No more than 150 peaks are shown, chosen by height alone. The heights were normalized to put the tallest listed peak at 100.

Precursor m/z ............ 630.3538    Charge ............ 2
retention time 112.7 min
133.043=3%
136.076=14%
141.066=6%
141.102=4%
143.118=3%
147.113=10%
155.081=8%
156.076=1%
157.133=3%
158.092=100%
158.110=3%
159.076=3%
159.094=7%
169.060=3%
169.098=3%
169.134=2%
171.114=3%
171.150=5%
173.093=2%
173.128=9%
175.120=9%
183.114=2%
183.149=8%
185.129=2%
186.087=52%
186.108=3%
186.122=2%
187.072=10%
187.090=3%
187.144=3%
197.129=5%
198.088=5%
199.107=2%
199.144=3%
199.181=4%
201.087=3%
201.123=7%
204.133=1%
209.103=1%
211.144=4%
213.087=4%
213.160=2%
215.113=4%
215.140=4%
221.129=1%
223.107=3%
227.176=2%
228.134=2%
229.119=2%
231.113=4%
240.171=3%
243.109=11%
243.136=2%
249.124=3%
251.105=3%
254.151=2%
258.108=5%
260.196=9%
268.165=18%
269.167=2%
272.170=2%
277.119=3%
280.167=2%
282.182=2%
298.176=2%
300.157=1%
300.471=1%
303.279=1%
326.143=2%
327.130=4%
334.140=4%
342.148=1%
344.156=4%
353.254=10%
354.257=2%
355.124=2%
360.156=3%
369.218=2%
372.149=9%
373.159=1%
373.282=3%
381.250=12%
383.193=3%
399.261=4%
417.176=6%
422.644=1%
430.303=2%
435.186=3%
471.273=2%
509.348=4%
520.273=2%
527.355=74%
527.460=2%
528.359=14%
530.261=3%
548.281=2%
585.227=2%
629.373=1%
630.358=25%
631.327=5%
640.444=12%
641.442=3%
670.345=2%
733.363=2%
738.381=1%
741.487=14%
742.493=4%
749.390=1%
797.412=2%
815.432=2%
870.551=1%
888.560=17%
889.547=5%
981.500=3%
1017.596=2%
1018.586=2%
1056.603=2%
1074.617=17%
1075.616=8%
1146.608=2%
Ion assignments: internal GL-CO (143.12), y1 (147.11), internal PG (155.08), a2 (158.09), internal GE-CO (159.08), a2 M+1 (159.09), internal GE-H2O (169.06), internal GL (171.11), internal LP-CO (183.15), b2 (186.09), internal GE (187.07), internal TL-CO (187.14), internal TL-H2O (197.13), internal LL-CO (199.18), internal LP (211.14), a3 (215.11), internal TL (215.14), internal FT-CO (221.13), internal LL (227.18), internal FT-H2O (231.11), b3 (243.11), internal FT (249.12), internal AGE (258.11), y2 (260.20), internal LPG (268.17), internal LPG M+1 (269.17), internal EF (277.12), internal GEF (334.14), a4 (344.16), b4 (372.15), y3 (373.28), internal LPGL (381.25), y4 (430.30), internal GEFT (435.19), y5 (527.36), y5 M+1 (528.36), precursor++ (630.36), y6 (640.44), y6 M+1 (641.44), b7 (733.36), y7 (741.49), y7 M+1 (742.49), y8-H2O (870.55), y8 (888.56), y9 (1017.60), y10-H2O (1056.60), y10 (1074.62), y10 M+1 (1075.62)
Shortlist: {"(+57.02)-GAGEFTLPGLLK": "tentative"}
Precursor neutral mass: 1258.693 Da

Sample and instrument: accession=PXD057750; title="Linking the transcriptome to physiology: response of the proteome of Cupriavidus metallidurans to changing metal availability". Sample source (organism): Cupriavidus metallidurans CH34. Recorded for this sample: medium: Tris-buffered mineral salt medium with sodium gluconate. Digestion enzyme: trypsin. Tandem mass spectra were obtained on Orbitrap Exploris 480 by means of HCD fragmentation.